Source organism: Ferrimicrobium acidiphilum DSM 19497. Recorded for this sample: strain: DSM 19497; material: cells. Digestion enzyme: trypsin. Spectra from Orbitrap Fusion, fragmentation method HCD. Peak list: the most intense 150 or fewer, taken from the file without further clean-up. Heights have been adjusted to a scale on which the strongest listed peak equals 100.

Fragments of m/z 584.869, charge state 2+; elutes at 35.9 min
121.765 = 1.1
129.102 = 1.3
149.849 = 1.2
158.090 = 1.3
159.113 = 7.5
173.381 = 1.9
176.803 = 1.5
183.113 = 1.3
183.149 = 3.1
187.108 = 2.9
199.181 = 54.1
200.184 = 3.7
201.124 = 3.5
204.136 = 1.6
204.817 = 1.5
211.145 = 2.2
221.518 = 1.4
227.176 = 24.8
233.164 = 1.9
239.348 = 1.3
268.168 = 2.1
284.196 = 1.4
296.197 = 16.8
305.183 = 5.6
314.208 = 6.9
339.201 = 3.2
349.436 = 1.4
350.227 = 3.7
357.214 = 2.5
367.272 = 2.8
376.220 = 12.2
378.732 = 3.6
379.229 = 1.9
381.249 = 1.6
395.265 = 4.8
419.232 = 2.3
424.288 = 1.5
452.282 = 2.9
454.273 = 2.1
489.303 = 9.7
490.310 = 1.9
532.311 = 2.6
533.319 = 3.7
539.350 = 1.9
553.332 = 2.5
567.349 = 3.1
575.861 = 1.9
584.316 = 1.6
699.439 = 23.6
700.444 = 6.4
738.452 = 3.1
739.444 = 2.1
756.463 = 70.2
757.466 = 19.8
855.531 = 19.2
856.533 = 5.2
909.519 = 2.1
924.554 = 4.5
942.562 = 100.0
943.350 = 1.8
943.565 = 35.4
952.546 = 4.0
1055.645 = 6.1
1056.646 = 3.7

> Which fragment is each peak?
y2 at 204.136, y3 at 305.183, y4 at 376.220, y5 at 489.303, y7 at 699.439, y7^2 at 350.227, y8 at 756.463, y8^2 at 378.732, y9 at 855.531, y10 at 942.562, y11 at 1055.645, b2 at 227.176, b3 at 314.208, b6 at 567.349, y1-H2O at 129.102, y2-NH3 at 187.108, y8-H2O at 738.452, y8-NH3 at 739.444, y10-H2O at 924.554, b3-H2O at 296.197, b4-H2O at 395.265, b5-H2O at 452.282, a2 at 199.181, parent-H2O^2 at 575.861, int LS-H2O at 183.113, int PI-CO at 183.149, int LS at 201.124, int PI at 211.145, int GPI at 268.168, int LSVG at 357.214, int GPII at 381.249, int PIIATG at 553.332, a2 M+1 at 200.184, y5 M+1 at 490.310, y7 M+1 at 700.444, y8 M+1 at 757.466, y9 M+1 at 856.533, y10 M+1 at 943.565, y11 M+1 at 1056.646

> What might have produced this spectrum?
LLSVGPIIATGK
Assignment confidence: 0.99
Next best: -